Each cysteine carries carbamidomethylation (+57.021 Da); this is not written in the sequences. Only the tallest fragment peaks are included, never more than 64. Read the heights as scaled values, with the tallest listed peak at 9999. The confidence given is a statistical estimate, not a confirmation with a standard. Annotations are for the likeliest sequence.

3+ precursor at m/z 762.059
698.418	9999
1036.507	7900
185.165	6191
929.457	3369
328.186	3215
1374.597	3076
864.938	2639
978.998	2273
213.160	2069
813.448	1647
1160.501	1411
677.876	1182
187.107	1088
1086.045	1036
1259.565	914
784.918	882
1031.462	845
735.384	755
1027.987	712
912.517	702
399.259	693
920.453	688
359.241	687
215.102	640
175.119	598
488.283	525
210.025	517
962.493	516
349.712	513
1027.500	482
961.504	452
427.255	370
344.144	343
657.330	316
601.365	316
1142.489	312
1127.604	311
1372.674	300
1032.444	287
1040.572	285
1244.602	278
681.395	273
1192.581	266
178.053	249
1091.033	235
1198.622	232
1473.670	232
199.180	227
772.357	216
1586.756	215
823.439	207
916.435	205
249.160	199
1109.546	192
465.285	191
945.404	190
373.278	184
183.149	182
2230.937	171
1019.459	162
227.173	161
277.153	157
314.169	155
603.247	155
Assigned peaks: y1+ +R at 175.119, y3+ +AL at 359.241, y4+ +E at 488.283, y5+ +L at 601.365, y6+ +P at 698.418, y6++ at 349.712, y7+ +D at 813.448, y8+ +V at 912.517, y9+ +Q at 1040.572, y10+ +S at 1127.604, y12++ +RA at 677.876, y13++ +D at 735.384, y14++ +V at 784.918, y15++ +C at 864.938, y16++ +E at 929.457, y17++ +V at 978.998, y18++ +D at 1036.507, y19++ +V at 1086.045, b2+ +LV at 213.160, b3+ +D at 328.186, b4+ +V at 427.255, b11+ at 1244.602, b14+ +QVD at 1586.756, y6-NH3+ at 681.395, y16-H2O++ at 920.453, y18-H2O++ at 1027.500, y18-NH3++ at 1027.987, a2+ at 185.165, a4+ at 399.259, internal-VD-CO at 187.107, internal-VD at 215.102, internal-VDV at 314.169, internal-DVE at 344.144
Best match: LVDVECVDRASQVDPLEALR
Confidence in the match: 99%
PTMs: only the fixed ones

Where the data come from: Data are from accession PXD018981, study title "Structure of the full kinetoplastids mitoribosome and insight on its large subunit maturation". The study's record names Leishmania tarentolae and Trypanosoma cruzi cruzi. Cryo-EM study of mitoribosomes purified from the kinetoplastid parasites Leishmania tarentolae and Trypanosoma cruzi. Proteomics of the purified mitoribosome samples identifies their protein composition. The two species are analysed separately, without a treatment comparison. The digesting enzyme was trypsin. The instrument used was Q Exactive.